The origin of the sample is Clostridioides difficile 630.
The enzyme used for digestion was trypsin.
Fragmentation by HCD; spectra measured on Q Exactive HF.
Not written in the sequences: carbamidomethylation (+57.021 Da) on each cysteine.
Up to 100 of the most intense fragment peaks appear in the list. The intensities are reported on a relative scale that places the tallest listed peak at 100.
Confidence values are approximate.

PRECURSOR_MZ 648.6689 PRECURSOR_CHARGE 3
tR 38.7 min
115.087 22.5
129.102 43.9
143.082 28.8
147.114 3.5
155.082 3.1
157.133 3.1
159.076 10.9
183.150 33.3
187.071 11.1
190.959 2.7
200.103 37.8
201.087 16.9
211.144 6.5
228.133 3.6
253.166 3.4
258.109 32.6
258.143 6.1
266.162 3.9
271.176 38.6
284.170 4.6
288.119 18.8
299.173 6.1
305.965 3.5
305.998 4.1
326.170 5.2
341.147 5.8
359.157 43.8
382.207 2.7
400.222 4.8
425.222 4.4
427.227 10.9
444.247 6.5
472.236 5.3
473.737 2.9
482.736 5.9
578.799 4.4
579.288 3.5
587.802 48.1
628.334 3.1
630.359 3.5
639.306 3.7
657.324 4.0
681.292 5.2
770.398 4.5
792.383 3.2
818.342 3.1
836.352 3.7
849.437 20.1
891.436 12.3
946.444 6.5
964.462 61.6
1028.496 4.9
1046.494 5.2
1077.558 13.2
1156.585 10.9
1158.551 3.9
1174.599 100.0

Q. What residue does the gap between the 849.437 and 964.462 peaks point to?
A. Spacing 115.025 -> asparagine (N) with deamidation, residue mass 115.027.

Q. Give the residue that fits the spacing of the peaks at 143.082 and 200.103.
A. The gap equals 57.021 and corresponds to glycine (G), which has a residue mass of 57.021.

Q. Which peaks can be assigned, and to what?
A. y1 (147.114), y2 (284.170), y8 (849.437), y8(2+) (425.222), y9 (964.462), y9(2+) (482.736), y10 (1077.558), y11 (1174.599), y11(2+) (587.802), b2 (143.082), b3 (200.103), b4 (299.173), b5 (400.222), b8 (657.324), b9 (770.398), y1-H2O (129.102), y2-H2O (266.162), y9-H2O (946.444), y9-H2O(2+) (473.737), y11-H2O (1156.585), y11-H2O(2+) (578.799), y11-NH3(2+) (579.288), b5-H2O (382.207), b8-H2O (639.306), a2 (115.087), a4 (271.176), TG internal (159.076), IP-CO internal (183.150), GE internal (187.071), EA internal (201.087), IP internal (211.144), AGV internal (228.133), GEA internal (258.109), TGE internal (288.119), PIN(+0.98) internal (326.170), TGEA internal (359.157)

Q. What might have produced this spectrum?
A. AAGVTGEAIPIN(+0.98)GGTNHVHK
Certainty: firm
Next best: -

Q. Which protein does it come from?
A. YmaF family (CD630_36200, Q181M3), residues 44 to 63.